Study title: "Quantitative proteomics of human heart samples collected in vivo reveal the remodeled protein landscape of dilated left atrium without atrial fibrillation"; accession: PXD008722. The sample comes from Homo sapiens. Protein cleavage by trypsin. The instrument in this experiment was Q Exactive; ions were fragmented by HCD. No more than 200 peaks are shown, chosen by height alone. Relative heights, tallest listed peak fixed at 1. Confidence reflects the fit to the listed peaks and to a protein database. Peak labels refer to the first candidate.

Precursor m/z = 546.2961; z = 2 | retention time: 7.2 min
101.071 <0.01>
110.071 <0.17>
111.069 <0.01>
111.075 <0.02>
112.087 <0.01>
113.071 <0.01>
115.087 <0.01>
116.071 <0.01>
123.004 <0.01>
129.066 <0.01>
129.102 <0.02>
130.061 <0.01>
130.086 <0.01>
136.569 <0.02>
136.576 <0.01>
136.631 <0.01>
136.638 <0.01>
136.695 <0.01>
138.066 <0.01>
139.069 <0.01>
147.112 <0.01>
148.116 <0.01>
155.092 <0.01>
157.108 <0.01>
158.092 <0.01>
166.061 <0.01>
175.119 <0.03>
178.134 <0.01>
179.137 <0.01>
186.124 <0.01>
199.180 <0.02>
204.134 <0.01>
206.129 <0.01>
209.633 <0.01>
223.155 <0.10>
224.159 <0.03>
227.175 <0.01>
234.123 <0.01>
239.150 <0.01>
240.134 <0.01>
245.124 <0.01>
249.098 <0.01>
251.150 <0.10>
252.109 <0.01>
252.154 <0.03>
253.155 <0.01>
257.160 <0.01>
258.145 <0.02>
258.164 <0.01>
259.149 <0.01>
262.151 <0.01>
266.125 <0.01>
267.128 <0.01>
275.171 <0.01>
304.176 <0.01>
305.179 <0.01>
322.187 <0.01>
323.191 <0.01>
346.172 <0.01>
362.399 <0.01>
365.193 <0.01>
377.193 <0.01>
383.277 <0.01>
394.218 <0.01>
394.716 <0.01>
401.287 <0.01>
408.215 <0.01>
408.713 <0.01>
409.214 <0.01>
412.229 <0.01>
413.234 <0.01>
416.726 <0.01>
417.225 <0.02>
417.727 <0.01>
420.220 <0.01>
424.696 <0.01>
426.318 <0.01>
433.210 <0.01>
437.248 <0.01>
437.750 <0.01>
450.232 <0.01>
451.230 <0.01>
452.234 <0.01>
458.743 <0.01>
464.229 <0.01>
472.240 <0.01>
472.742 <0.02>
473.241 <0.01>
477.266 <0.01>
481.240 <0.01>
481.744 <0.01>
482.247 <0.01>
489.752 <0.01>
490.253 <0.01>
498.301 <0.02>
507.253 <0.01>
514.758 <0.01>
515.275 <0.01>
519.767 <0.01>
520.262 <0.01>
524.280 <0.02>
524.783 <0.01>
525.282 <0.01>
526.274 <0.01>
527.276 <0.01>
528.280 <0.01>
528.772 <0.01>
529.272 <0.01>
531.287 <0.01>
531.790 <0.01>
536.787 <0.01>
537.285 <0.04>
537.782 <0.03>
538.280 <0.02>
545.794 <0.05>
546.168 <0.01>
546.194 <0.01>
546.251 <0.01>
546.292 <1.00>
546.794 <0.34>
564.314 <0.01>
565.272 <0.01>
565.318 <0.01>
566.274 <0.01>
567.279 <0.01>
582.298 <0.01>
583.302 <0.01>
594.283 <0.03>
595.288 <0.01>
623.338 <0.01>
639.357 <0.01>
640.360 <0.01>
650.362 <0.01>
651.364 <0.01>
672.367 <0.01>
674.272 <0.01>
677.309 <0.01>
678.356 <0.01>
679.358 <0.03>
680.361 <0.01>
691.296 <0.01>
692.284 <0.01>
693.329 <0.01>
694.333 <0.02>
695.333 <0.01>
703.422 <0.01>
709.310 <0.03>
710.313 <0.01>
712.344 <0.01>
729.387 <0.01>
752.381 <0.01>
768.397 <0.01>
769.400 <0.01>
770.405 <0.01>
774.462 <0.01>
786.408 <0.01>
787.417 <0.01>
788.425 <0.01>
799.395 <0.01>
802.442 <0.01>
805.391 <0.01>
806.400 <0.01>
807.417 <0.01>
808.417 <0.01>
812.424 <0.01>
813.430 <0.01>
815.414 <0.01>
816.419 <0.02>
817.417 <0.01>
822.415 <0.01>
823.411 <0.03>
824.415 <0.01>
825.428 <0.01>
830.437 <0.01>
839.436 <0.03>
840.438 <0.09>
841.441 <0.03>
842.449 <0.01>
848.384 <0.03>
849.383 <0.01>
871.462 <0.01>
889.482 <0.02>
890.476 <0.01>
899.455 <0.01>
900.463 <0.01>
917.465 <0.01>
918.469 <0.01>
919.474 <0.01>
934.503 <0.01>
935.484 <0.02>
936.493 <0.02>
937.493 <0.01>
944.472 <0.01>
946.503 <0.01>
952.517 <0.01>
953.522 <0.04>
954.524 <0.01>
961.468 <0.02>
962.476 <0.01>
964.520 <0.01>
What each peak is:
175.119 → y1 +R
262.151 → y2 +S
420.220 → y4 +GT
507.253 → y5 +S
594.283 → y6 +S
709.310 → y7 +D
433.210 → y8 2+ +R
489.752 → y9 2+ +L
227.175 → b2 +IL
383.277 → b3 +R
498.301 → b4 +D
672.367 → b6 +SS
729.387 → b7 +G
830.437 → b8 +T
917.465 → b9 +S
157.108 → y1-H2O
158.092 → y1-NH3
245.124 → y2-NH3
346.172 → y3-NH3
691.296 → y7-H2O
692.284 → y7-NH3
848.384 → y8-NH3
424.696 → y8-NH3 2+
961.468 → y9-NH3
481.240 → y9-NH3 2+
812.424 → b8-H2O
899.455 → b9-H2O
450.232 → b9-H2O 2+
199.180 → a2
802.442 → a8
537.285 → p-H2O 2+
546.292 → p 2+
112.087 → imm R-NH3
490.253 → y9 2+ M+1
537.782 → p-H2O 2+ M+1
538.280 → p-H2O 2+ M+2
546.794 → p 2+ M+1
595.288 → y6 M+1
710.313 → y7 M+1
813.430 → b8-H2O M+1
849.383 → y8-NH3 M+1
900.463 → b9-H2O M+1
918.469 → b9 M+1
919.474 → b9 M+2
962.476 → y9-NH3 M+1
Rank 1: ILRDSSGTSR 99%
Molecular formula: C43H78N16O17
Monoisotopic mass: 1090.5731 Da
Intensity explained: 52%
Bond coverage: 9 of 9
Protein match: RNA-binding motif, single-stranded-interacting protein 1 (RBMS1, P29558)
Residues: 172-181
Observed mass: 1090.578 Da
Probably mixed in: HLAELNHQK, charge 2, m/z 545.29; its peaks: y1 147.112, b2 251.150, y2 275.171, b3 322.187, y3 412.229, b4 451.230, y4 526.274, b5 564.314, y5 639.357, b6 678.356, y6 768.397, b7 815.414, y7 839.436, y8 952.517